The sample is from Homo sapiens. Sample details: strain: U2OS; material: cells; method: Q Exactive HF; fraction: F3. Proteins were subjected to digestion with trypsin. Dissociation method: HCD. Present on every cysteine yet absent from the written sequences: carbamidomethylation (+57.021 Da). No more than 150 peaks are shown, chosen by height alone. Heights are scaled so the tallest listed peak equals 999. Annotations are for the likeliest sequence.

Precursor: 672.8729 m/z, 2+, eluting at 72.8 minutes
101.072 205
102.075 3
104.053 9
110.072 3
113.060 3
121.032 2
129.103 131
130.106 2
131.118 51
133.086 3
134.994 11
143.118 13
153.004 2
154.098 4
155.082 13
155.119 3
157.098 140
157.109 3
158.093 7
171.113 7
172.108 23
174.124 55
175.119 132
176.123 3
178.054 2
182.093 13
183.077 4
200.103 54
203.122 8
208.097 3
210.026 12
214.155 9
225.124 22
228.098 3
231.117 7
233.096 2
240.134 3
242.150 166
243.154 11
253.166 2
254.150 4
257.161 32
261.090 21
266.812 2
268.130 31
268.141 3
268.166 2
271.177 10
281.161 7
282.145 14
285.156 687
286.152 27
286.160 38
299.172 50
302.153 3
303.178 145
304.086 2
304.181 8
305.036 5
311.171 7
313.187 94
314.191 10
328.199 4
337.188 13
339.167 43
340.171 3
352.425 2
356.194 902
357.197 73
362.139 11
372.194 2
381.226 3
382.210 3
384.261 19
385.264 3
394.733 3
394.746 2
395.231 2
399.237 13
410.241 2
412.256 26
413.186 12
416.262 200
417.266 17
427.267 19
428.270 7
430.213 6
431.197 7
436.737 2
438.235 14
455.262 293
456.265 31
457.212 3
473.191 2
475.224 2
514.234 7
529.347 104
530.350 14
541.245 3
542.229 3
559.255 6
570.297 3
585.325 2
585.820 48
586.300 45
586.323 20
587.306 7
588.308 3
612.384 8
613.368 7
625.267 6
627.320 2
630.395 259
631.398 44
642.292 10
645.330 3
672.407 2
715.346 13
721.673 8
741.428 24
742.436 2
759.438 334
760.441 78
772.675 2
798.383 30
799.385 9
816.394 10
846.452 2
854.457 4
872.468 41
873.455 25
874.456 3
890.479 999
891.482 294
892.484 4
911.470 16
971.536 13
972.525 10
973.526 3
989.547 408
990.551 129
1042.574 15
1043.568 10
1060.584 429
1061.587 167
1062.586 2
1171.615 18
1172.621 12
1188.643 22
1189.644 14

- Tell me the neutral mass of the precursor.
  1343.731 Da, calculated as (m/z − 1.00728) × 2.

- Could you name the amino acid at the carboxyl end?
  R, arginine.

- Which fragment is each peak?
  y1 175.119
y2 303.178
y3 416.262
y4 529.347
y5 630.395
y6 759.438
y7 890.479
y8 989.547
y9 1060.584
y10 1188.643
b1 157.098
b2 285.156
b3 356.194
b4 455.262
b5 586.300
b6 715.346
b7 816.394
y1-H2O 157.109
y1-NH3 158.093
y2-NH3 286.152
y3-NH3 399.237
y5-H2O 612.384
y5-NH3 613.368
y6-H2O 741.428
y7-H2O 872.468
y7-NH3 873.455
y7-H2O++ 436.737
y8-H2O 971.536
y8-NH3 972.525
y10-NH3 1171.615
y10-H2O++ 585.820
b2-NH3 268.130
b3-NH3 339.167
b4-NH3 438.235
b7-H2O 798.383
b8-H2O 911.470
a1 129.103
a2 257.161
a3 328.199
a4 427.267
AV-CO internal 143.118
AV internal 171.113
QA-CO internal 172.108
QA internal 200.103
VM-CO internal 203.122
LQ-CO internal 214.155
VM internal 231.117
ME-CO internal 233.096
LQ internal 242.150
ME internal 261.090
QAV internal 299.172
AVM internal 302.153
MET internal 362.139
QAVM internal 430.213
AVME internal 431.197
METL internal 475.224
Imm-Q 101.072
Imm-M 104.053
Imm-Q iso1 102.075
a1 iso1 130.106
y1 iso1 176.123
LQ internal iso1 243.154
b2 iso1 286.160
y2 iso1 304.181
b3-NH3 iso1 340.171
b3 iso1 357.197
y3 iso1 417.266
a4 iso1 428.270
b4 iso1 456.265
y4 iso1 530.350
y10-H2O++ iso1 586.323
b5 iso1 587.306
b5 iso2 588.308
y5 iso1 631.398
y6-H2O iso1 742.436
y6 iso1 760.441
b7-H2O iso1 799.385
y7-NH3 iso1 874.456
y7 iso1 891.482
y7 iso2 892.484
y8-NH3 iso1 973.526
y8 iso1 990.551
y9 iso1 1061.587
y9 iso2 1062.586
y10-NH3 iso1 1172.621
y10 iso1 1189.644

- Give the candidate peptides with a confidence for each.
  [Carbamyl]-LQAVMETLLQR (confidence 99%)

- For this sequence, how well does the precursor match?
  Against the calculated m/z of 672.8688, the error is +6.0 ppm.